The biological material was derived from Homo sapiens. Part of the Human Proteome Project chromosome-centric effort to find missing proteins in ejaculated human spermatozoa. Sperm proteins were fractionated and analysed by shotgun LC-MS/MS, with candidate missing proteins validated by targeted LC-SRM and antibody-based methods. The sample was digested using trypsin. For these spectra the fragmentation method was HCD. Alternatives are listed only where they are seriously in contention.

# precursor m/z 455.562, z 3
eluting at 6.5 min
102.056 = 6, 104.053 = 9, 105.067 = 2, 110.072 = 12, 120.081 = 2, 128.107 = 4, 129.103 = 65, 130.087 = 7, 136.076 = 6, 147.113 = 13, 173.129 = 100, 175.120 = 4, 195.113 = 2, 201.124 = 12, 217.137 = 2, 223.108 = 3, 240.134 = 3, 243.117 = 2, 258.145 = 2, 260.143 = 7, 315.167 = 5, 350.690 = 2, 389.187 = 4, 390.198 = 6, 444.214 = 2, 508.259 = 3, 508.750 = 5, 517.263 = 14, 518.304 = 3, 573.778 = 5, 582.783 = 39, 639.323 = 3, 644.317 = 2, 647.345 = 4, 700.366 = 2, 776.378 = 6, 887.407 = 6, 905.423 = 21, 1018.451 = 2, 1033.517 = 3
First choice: SIMKEEEKNEK, probability 0.99
Chemical formula: C56H97N15O22S; Calculated mass: 1363.6653 Da; Backbone bonds with an ion: 7 of 10; Order taken from the database: E6-K8, N9-E10
Peak identities:
imm. E 102.056
imm. M 104.053
y1-H2O+ 129.103
y1-NH3+ 130.087
y1+ 147.113
a2+ 173.129
b2+ 201.124
y2-H2O+ 258.145
MK internal 260.143
y5-H2O++ 315.167
MKE internal 389.187
y3+ 390.198
y7-H2O++ 444.214
y8-H2O++ 508.259
y8-NH3++ 508.750
y8++ 517.263
y9-H2O++ 573.778
y9++ 582.783
y10++ 639.323
y6+ 776.378
y7-H2O+ 887.407
y7+ 905.423
y8+ 1033.517